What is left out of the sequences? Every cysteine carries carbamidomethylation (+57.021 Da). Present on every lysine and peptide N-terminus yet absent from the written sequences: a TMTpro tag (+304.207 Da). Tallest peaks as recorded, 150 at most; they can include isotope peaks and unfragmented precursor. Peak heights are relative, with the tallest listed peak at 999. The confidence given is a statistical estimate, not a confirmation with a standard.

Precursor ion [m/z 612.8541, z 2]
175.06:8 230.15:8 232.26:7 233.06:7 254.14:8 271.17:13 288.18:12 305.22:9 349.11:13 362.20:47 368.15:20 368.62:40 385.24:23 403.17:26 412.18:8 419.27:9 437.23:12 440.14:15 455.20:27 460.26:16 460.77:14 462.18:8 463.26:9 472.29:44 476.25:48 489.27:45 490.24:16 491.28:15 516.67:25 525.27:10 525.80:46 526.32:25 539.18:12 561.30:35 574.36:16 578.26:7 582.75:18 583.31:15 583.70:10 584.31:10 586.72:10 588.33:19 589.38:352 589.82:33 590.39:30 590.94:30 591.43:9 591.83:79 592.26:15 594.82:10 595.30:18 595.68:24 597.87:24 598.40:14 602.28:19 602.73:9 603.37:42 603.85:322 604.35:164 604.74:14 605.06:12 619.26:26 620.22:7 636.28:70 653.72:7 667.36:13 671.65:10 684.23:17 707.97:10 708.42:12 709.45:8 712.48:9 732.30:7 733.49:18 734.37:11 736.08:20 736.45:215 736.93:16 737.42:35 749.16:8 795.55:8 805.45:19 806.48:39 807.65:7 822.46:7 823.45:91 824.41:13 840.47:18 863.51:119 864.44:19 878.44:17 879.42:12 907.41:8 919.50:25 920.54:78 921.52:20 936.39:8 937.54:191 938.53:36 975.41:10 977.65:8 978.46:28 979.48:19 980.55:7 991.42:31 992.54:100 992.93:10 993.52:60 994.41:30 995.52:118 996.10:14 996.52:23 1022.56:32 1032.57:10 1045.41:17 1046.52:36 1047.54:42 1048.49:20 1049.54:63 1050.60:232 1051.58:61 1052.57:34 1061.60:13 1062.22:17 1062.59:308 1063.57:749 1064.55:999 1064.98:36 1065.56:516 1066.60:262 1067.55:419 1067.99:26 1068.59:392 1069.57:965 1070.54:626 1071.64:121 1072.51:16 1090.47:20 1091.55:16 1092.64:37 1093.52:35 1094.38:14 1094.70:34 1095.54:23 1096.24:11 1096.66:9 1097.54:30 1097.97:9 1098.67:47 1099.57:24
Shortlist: {"GGGIFSNLR": 0.99}
Share of listed intensity explained: 22%
Cleavages seen: 8 of 8
Observed mass: 1223.694 Da
Peak assignments: y4 = 489.27 | y5 = 636.28 | y7 = 806.48 | y8 = 863.51 | b1 = 362.20 | b3 = 476.25 | b4 = 589.38 | b5 = 736.45 | b6 = 823.45 | b7 = 937.54 | b8 = 1050.60 | y3-NH3 = 385.24 | y4-NH3 = 472.29 | y5-NH3 = 619.26 | b7-H2O = 919.50 | b7-NH3 = 920.54 | a8 = 1022.56 | parent-H2O++ = 603.85 | y4 M+1 = 490.24 | y5-NH3 M+1 = 620.22 | y7 M+1 = 807.65 | b6 M+1 = 824.41 | y8 M+1 = 864.44 | b7-NH3 M+1 = 921.52 | b7 M+1 = 938.53 | b8 M+1 = 1051.58

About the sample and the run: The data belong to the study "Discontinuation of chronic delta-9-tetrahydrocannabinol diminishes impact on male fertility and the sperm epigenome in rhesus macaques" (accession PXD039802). Material from Macaca mulatta was analysed. Sample conditions: run type: fraction series; material: seminal fluid; mixed conditions: pre-THC, moderate THC, heavy THC and post-discontinuation samples plus pooled reference. Digestion of the proteins employed trypsin. The peptides were measured on Orbitrap Fusion. Fragment tolerance: 0.5 m/z.